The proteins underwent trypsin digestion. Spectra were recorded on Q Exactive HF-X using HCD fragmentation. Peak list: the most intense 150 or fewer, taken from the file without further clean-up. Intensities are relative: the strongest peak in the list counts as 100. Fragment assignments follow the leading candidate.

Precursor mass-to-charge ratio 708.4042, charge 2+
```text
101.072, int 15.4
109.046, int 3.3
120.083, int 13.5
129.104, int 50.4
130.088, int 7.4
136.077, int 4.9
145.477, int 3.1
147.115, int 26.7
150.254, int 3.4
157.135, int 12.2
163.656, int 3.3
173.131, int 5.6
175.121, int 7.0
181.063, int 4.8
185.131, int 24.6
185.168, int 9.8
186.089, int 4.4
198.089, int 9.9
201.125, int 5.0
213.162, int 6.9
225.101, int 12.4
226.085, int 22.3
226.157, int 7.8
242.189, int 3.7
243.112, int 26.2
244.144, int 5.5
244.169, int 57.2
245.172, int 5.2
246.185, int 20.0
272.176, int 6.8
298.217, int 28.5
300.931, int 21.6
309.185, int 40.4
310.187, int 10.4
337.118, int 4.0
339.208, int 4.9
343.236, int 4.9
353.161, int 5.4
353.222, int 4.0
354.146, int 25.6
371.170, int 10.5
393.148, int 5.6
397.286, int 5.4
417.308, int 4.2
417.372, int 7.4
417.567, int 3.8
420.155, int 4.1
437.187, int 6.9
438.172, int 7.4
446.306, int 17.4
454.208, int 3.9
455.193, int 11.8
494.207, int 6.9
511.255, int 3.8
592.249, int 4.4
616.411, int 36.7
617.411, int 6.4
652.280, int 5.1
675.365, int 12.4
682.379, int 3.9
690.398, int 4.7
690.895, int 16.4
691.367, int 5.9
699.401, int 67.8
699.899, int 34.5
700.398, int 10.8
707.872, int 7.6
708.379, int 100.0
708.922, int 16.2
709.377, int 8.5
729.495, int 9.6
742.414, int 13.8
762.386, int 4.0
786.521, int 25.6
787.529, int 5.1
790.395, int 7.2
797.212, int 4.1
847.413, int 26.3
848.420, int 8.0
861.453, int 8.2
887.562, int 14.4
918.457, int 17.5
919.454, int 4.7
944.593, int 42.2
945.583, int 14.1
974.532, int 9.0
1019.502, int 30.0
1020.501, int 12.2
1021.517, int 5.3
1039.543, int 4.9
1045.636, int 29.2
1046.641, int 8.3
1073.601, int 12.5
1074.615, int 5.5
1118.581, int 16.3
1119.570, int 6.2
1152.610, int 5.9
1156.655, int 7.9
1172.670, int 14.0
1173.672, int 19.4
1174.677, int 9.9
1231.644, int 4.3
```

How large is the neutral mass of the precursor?
That works out to 1414.794 Da: (m/z − 1.00728) × 2.

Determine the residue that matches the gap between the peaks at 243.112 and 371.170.
The gap amounts to 128.058; the matching residue is glutamine (Q) at residue mass 128.059.

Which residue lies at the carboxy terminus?
K, lysine.

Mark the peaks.
147.12: y1 +K
246.19: y2 +V
446.31: y4 +SI
616.41: y6 +GL
729.50: y7 +I
786.52: y8 +G
887.56: y9 +T
944.59: y10 +G
1045.64: y11 +T
243.11: b2 +QN
371.17: b3 +Q
129.10: y1-H2O
130.09: y1-NH3
1156.66: y12-NH3
225.10: b2-H2O
226.09: b2-NH3
353.16: b3-H2O
354.15: b3-NH3
454.21: b4-H2O
455.19: b4-NH3
1039.54: b11-H2O
1152.61: b12-H2O
101.07: a1
699.40: p-H2O²⁺
173.13: int. LS-CO
185.17: int. IV-CO
201.13: int. LS
213.16: int. IV
617.41: y6+i
699.90: p-H2O²⁺+i
700.40: p-H2O²⁺+2i
787.53: y8+i
1046.64: y11+i

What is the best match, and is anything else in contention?
  QNQTGTGIGLSIVK	secure

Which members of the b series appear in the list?
b2 and b3.

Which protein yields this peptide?
histidine kinase (MX635_04105, A0AAW8R7B9, Carnobacterium divergens), residues 558 to 571; the same sequence is also encoded elsewhere (other genes: 1).

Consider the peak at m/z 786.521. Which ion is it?
m/z 786.521 corresponds to y8, i.e. the last 8 residues (GIGLSIVK), charge 1+.

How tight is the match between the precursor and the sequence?
Expected m/z 708.3963; deviation +11.2 ppm.